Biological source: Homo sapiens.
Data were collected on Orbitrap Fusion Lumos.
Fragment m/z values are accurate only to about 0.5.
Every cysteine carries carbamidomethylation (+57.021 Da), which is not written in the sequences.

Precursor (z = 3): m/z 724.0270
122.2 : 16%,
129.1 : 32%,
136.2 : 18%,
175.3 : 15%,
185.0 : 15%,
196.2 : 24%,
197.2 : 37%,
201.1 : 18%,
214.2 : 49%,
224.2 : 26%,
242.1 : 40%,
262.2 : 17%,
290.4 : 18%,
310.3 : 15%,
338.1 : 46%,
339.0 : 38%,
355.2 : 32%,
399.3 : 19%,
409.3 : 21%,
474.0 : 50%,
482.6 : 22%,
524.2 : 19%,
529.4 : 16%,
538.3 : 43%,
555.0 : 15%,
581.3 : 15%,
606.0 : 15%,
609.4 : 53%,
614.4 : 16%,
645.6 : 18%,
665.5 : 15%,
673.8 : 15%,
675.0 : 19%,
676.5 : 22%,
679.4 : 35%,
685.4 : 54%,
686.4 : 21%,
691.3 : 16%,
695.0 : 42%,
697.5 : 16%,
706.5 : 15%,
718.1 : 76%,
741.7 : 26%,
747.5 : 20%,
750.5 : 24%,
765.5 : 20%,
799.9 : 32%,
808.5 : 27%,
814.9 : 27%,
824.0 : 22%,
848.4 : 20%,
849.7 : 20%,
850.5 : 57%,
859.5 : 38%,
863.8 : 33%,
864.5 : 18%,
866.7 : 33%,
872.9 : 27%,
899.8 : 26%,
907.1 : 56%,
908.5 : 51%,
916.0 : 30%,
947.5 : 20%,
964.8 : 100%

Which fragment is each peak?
{"y1": 175.3, "y2": 262.2, "y3": 399.3, "y5": 609.4, "y12^2": 695.0, "y14^2": 808.5, "y15^2": 872.9, "y16^2": 908.5, "y17^2": 964.8, "b2": 242.1, "b3": 355.2, "y15-H3PO4^2": 824.0, "y16-H3PO4^2": 859.5, "y17-H3PO4^2": 916.0, "b2-H2O": 224.2, "b4-NH3": 409.3, "a2": 214.2, "b5-NH3 or b10-H2O^2": 538.3, "prec-H2O^3": 718.1}

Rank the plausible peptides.
QLLAEQVSSHITSS[Phospho]PLHSR [90%]; alternatively QLLAEQVSSHITS[Phospho]SPLHSR [5%]
The doubt is over which residue is modified.